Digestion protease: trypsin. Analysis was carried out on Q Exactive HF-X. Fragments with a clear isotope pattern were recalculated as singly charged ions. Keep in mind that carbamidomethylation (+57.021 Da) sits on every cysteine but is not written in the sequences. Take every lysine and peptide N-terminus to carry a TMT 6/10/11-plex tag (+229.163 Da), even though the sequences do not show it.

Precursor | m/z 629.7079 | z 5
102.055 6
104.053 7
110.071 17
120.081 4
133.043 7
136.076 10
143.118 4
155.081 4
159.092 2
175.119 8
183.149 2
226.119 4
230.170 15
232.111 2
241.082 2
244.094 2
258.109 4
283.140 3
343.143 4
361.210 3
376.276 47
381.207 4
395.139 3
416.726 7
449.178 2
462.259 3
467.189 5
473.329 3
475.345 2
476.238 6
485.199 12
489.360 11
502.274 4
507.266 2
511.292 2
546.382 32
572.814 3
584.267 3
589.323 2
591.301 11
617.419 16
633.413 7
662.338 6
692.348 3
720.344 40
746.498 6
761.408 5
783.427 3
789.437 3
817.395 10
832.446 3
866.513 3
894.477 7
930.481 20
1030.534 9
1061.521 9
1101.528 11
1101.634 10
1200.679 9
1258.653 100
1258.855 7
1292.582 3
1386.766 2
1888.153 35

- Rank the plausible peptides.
  MTEEPLMCAYCVTEPGAGSDVAGIK - confident, 99%

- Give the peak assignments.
  Imm-E: 102.055
Imm-M: 104.053
Imm-C(cam): 133.043
Imm-Y: 136.076
int. PGA: 226.119
tag ion: 230.170
int. PGAG: 283.140
b1: 361.210
y1: 376.276
int. CAY: 395.139
b2: 462.259
int. PGAGSD: 485.199
y2: 489.360
y3: 546.382
b3: 591.301
y4: 617.419
a4: 692.348
b4: 720.344
b5: 817.395
b6: 930.481
b7: 1061.521
y11: 1200.679
b9: 1292.582